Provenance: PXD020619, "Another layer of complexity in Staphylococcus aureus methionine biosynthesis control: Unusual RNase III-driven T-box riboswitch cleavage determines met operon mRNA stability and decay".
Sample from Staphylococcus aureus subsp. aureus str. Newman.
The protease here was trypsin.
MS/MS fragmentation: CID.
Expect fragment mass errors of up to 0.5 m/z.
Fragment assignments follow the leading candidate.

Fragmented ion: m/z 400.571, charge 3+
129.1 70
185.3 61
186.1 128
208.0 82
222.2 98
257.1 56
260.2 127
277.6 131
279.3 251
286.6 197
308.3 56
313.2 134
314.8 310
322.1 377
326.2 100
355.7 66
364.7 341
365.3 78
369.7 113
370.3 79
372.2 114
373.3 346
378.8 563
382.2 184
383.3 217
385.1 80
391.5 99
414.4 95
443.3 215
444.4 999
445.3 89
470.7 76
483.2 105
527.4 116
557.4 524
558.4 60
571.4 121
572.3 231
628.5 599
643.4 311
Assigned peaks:
444.4 → y4
643.4 → y6
322.1 → y6^2
557.4 → b6
279.3 → b6^2
378.8 → b8^2
443.3 → b9^2
527.4 → b11^2
129.1 → y1-H2O
383.3 → b4-H2O
445.3 → y4+i
558.4 → b6+i
Putative IDs: {"ILSSVGKAEPAK": "35%"}